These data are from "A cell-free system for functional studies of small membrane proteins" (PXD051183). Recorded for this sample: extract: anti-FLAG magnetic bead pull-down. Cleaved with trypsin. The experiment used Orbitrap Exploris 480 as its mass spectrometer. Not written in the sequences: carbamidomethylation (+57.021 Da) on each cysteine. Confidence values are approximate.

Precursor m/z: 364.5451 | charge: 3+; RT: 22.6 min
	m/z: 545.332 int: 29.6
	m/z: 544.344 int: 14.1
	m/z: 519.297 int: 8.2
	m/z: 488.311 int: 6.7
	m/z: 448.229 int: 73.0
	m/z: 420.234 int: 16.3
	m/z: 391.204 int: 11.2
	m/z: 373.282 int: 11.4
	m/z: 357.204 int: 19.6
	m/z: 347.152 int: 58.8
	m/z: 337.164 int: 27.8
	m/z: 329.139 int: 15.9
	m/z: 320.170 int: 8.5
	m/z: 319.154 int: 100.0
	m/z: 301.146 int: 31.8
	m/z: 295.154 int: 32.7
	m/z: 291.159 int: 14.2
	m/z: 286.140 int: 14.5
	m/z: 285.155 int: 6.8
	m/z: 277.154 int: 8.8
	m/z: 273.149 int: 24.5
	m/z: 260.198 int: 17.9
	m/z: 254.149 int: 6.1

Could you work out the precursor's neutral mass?
Result 1090.613 Da; calc: (m/z − 1.00728) × 3.

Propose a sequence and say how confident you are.
RYAGVGDIIK [99%]

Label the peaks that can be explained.
y2 (260.198); int(AGVG) (285.155); int(GDI) (286.140); b2 (320.170); y3 (373.282); b3 (391.204); a4 (420.234); b4 (448.229); y4 (488.311); y5 (545.332)

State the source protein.
Large ribosomal subunit protein uL14 (rplN, P0ADY5), residues 31 to 40.

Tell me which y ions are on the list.
y2, y3, y4 and y5.

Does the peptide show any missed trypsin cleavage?
Cleavage did not occur after R1; the total is 1.

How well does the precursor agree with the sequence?
We calculate m/z 364.5451, so the error is 0.0 ppm.